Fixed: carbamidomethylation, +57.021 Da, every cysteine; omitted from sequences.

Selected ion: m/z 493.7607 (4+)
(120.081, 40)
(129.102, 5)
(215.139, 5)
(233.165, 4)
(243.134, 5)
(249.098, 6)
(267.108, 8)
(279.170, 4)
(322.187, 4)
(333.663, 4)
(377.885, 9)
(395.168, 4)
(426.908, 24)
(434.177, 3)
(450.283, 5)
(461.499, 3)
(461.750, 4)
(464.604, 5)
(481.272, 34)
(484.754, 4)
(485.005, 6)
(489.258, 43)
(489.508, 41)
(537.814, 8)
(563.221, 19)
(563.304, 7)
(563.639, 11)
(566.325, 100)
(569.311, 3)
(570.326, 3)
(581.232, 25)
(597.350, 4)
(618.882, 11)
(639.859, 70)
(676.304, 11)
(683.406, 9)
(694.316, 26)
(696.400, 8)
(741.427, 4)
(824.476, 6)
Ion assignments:
imm(F)	120.081
internal-EL-CO	215.139
internal-EL	243.134
b_2-H2O	249.098
b_2	267.108
y_2	322.187
y_9 3+	377.885
b_3	395.168
y_10 3+	426.908
b_4-H2O	434.177
y_3	450.283
y_15 4+	461.499
y_15 4+ isotope	461.750
y_11 3+	464.604
y_7 2+	481.272
precursor-H2O 4+	489.258
precursor-NH3 4+	489.508
y_8 2+	537.814
b_5-H2O	563.221
y_9 2+	566.325
y_14 3+	569.311
b_5	581.232
y_4	597.350
y_10 2+	639.859
b_6-H2O	676.304
b_6	694.316
y_11 2+	696.400
y_6	824.476
Likeliest peptide: EHQGELFGIHNLFKFR, 99%
Mods: none
Chemical formula: C92H134N26O23
Calculated mass: 1971.0115 Da
Error: +1.1 ppm
Matched intensity: 88%
Cleavages seen: 12 of 15
Measured neutral mass: 1971.014 Da

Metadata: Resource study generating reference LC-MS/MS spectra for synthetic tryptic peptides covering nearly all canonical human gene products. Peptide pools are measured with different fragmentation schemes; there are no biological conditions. Experimental condition: run type: standard. The technique used to fragment the peptides was HCD. The sample consists of synthetic peptides.